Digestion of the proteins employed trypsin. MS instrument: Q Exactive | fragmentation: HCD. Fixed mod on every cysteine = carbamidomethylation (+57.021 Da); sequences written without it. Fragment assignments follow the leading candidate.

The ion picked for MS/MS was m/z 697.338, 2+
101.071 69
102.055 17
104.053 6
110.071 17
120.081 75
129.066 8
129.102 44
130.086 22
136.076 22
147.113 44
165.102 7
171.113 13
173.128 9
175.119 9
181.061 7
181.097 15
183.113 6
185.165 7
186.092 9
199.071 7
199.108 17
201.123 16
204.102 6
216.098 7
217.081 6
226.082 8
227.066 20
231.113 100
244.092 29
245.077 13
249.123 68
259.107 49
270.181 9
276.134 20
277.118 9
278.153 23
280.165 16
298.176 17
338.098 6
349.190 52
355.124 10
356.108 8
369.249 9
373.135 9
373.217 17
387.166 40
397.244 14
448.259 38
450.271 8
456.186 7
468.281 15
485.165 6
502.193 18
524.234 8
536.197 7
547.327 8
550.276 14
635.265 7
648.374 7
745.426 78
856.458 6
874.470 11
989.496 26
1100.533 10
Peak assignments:
mz,ion
745.426,y7
120.081,imm. F
101.071,imm. Q
249.123,a2
349.190,y3
259.107,b2-H2O
129.102,y1-H2O
147.113,y1
387.166,b3-H2O
448.259,y4
244.092,internal QD
989.496,y9
278.153,y2
130.086,y1-NH3
227.066,internal DE-H2O
276.134,internal FQ
502.193,b4-H2O
102.055,a1
298.176,internal PTV
199.108,internal PT
373.217,y7++
201.123,internal TV
280.165,internal PTV-H2O
468.281,internal PTVVA
181.097,internal PT-H2O
397.244,internal PTVV
550.276,y10-H2O++
171.113,internal VA
245.077,internal DE
874.470,y8
355.124,internal QDE-H2O
1100.533,y10-NH3
173.128,internal TV-CO
270.181,internal VVA
277.118,b2
373.135,internal QDE
547.327,y5
216.098,internal QD-CO
648.374,y6
856.458,y8-H2O
217.081,internal DE-CO
104.053,imm. M
183.113,internal TV-H2O
Proposed peptide: EFQDEPTVVAMK
Estimated probability: 0.99
Theoretical neutral mass: 1392.6595 Da
Intensity explained: 79%
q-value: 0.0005
Neutral mass: 1392.661 Da